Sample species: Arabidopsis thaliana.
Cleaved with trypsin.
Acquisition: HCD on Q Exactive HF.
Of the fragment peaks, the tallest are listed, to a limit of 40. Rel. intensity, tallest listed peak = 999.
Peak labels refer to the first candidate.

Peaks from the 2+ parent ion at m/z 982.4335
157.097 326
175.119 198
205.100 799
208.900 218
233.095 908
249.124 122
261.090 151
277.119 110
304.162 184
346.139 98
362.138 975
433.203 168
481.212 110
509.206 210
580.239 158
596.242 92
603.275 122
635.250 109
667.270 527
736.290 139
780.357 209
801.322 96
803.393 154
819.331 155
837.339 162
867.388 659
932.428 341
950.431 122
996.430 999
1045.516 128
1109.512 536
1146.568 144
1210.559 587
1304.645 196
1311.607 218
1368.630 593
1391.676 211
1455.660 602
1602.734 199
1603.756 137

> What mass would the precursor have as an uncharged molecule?
1962.852 Da, which is the difference m/z − 1.00728 multiplied by 2.

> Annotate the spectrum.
{"996.430": "y8", "362.138": "b3", "233.095": "b2", "205.100": "a2", "867.388": "y7", "1455.660": "y13", "1368.630": "y12", "1210.559": "y10", "1109.512": "y9", "667.270": "y5", "932.428": "y8-CH4SO", "1311.607": "y11", "509.206": "b4", "780.357": "y6", "1602.734": "y14", "175.119": "y1", "304.162": "y2", "433.203": "y3", "837.339": "b8-H2O", "580.239": "y4", "803.393": "y7-CH4SO", "261.090": "ME internal", "1146.568": "y10-CH4SO", "736.290": "b7-H2O", "1045.516": "y9-CH4SO", "950.431": "b9-H2O", "249.124": "EF-CO internal", "603.275": "y5-CH4SO", "277.119": "EF internal", "481.212": "a4", "635.250": "b6-H2O", "596.242": "b5"}

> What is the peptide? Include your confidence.
TMEFSGTTIESLSM(ox)EER
Confidence in the match: 0.99
Alternative assignments: none found